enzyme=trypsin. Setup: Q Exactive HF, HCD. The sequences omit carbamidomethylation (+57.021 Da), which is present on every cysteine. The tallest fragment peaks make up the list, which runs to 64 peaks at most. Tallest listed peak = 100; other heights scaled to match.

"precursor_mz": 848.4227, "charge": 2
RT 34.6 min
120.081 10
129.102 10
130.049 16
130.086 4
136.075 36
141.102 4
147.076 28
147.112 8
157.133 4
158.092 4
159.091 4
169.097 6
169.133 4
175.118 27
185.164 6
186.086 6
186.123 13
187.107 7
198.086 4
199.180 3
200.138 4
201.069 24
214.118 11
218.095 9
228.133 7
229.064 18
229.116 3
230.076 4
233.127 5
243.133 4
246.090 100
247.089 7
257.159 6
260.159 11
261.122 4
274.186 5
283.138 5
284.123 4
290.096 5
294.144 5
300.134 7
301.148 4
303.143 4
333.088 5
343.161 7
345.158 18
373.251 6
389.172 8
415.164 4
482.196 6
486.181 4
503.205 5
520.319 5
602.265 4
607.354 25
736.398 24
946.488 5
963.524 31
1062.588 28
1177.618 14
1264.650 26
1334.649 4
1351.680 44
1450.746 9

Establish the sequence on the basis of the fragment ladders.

Precursor: m/z 848.4227; charge: 2+; neutral mass: 1694.831 Da.

y series | from C-terminus | start H2O + H+ (19.018):
y1 175.118: +156.100 = R
y2 274.186: +99.068 = V
y3 373.251: +99.065 = V
y4 520.319: +147.068 = F
y5 607.354: +87.035 = S
y6 736.398: +129.044 = E
y8 963.524: +227.126 = a gap that could be A + R, or L/I + N, or Q + V
y9 1062.588: +99.064 = V
y10 1177.618: +115.030 = D
y11 1264.650: +87.032 = S
y12 1351.680: +87.030 = S
y13 1450.746: +99.066 = V
Remaining mass between the last y ion and MH+: 245.09 = a gap that could be M + N

b series read N-terminus first; origin at a proton (1.007):
b2 246.090: +245.083 = a gap that could be M + N
b3 345.158: +99.068 = V

The steps fix [245.083]VSSDV[227.126]ESFVVR, where a mass stands for residues that they leave open.

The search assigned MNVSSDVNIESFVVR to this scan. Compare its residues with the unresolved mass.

245.083 = MN (calculated 245.083)
227.126 = NI (calculated 227.127)
Its calculated mass is 1694.830 Da, and the precursor gives 1694.831.

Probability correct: 99%
Peak labels:
- immonium F, 120.08
- y1-NH3, 158.09
- int(VS-H2O), 169.10
- y1, 175.12
- int(NV-CO), 186.12
- int(VS), 187.11
- int(NI-CO), 200.14
- int(NV), 214.12
- a2, 218.10
- int(NI), 228.13
- b2-NH3, 229.06
- int(IE), 243.13
- b2, 246.09
- y2-NH3, 257.16
- y2, 274.19
- int(NVS-H2O), 283.14
- int(SSD), 290.10
- int(NVS), 301.15
- b3, 345.16
- y3, 373.25
- b4-NH3, 415.16
- y4, 520.32
- y5, 607.35
- y6, 736.40
- y8-NH3, 946.49
- y8, 963.52
- y9, 1062.59
- y10, 1177.62
- y11, 1264.65
- y12-NH3, 1334.65
- y12, 1351.68
- y13, 1450.75